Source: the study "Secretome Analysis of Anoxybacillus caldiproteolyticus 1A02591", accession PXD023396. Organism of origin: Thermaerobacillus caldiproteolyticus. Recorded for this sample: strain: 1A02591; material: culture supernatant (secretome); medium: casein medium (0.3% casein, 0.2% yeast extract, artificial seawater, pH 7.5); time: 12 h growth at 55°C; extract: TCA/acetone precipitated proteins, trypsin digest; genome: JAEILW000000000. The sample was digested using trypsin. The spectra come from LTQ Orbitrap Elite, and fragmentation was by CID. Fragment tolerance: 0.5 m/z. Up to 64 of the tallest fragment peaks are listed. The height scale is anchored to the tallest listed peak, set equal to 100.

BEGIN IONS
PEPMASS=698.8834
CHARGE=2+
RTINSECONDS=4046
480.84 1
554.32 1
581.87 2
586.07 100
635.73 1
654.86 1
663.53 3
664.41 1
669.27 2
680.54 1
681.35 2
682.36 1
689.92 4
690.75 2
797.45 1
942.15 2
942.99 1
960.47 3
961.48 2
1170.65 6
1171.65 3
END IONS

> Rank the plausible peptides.
  LIPIYQDEHLR (almost certain)

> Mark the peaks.
586.07: y9^2
1170.65: y9
689.92: parent-H2O^2
960.47: y7
1171.65: y9 iso1
961.48: y7 iso1
554.32: y4